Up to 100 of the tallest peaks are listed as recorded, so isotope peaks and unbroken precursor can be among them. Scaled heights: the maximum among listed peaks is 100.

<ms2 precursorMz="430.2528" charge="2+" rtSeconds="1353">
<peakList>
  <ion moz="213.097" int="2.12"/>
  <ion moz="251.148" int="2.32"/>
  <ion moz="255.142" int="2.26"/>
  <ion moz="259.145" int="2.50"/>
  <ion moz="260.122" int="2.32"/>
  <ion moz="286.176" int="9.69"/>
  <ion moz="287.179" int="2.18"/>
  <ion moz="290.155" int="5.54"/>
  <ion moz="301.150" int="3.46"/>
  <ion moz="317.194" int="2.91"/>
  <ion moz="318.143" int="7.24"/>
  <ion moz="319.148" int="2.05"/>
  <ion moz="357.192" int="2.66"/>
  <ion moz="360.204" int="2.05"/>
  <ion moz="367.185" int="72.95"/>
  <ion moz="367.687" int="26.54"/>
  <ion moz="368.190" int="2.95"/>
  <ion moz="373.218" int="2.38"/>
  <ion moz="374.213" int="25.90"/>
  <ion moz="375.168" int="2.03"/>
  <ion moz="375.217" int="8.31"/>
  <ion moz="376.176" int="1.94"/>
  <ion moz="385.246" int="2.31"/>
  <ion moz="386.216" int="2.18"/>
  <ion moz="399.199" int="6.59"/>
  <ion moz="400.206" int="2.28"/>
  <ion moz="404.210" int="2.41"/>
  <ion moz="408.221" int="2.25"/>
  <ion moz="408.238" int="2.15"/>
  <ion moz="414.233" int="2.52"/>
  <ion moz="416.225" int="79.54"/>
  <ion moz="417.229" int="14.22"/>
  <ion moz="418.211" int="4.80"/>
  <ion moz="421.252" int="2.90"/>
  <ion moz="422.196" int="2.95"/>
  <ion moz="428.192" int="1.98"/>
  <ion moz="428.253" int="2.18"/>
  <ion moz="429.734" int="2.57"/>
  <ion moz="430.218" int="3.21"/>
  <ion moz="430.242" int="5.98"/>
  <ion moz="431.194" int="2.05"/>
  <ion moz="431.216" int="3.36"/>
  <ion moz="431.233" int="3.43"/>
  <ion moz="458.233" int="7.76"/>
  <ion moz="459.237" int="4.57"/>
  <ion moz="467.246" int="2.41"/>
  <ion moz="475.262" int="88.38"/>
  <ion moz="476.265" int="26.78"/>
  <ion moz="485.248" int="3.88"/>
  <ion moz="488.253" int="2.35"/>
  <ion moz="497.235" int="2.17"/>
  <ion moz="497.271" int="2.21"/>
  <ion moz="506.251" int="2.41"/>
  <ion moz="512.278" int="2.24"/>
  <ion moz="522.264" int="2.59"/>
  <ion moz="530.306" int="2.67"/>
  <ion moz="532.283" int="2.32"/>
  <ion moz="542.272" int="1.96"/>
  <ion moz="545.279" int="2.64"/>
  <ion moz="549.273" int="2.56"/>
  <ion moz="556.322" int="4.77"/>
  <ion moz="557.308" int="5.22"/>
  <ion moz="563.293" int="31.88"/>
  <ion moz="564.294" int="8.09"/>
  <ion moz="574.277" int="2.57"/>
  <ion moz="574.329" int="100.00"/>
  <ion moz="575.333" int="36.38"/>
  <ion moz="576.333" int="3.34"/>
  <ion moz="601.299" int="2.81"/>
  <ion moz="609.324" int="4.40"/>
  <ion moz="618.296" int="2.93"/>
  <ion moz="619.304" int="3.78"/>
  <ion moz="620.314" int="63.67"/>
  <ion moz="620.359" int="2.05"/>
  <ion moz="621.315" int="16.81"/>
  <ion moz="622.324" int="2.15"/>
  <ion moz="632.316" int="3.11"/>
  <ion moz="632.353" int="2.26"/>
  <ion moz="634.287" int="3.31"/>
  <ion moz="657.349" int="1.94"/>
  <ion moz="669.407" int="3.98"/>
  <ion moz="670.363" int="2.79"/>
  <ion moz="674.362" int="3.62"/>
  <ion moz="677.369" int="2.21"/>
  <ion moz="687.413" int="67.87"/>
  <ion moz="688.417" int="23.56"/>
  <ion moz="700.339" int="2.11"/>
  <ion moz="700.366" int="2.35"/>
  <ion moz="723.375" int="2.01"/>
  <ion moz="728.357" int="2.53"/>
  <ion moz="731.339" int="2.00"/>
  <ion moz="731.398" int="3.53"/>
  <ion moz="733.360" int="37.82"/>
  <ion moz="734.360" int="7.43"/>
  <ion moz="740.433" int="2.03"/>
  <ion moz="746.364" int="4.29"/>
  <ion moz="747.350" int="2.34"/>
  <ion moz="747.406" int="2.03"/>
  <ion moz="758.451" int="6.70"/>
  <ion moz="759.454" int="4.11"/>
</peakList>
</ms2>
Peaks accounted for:
m/z 574.329: y6
m/z 475.262: y5
m/z 687.413: y7
m/z 575.333: y6 13C
m/z 476.265: y5 13C
m/z 374.213: y4
m/z 688.417: y7 13C
m/z 286.176: b3
m/z 375.217: y4 13C
m/z 458.233: y5-NH3
m/z 758.451: y8
m/z 557.308: y6-NH3
m/z 556.322: y6-H2O
m/z 459.237: y5-NH3 13C
m/z 759.454: y8 13C
m/z 669.407: y7-H2O
m/z 301.150: int. TGAA
m/z 576.333: y6 13C2
m/z 317.194: y3
m/z 421.252: precursor-H2O++
m/z 357.192: y4-NH3
m/z 385.246: b4
m/z 287.179: b3 13C
m/z 740.433: y8-H2O
Suggested sequence: TAIVTGAAR (high)
PTMs: none
Molecular formula: C36H66N12O12
Calculated monoisotopic mass: 858.4923 Da
Explained intensity: 45%
Backbone bonds with an ion: 6 of 8
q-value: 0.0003
Source protein: 3-oxoacyl-[acyl-carrier-protein] reductase (fabG, A0A076IUR5)
Neutral mass: 858.491 Da
Order taken from the database: A7-R9

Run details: Species of origin: Phocaeicola dorei CL02T00C15. Biofilms in SAB+ medium under anaerobic conditions; tryptic digestion; label-free nanoLC (C18 PepSep) coupled to timsTOF Pro in DDA-PASEF mode. Conditions of this sample: strain: CL02T00C15; medium: SAB+ broth. Digestion enzyme: trypsin. Which instrument? timsTOF Pro.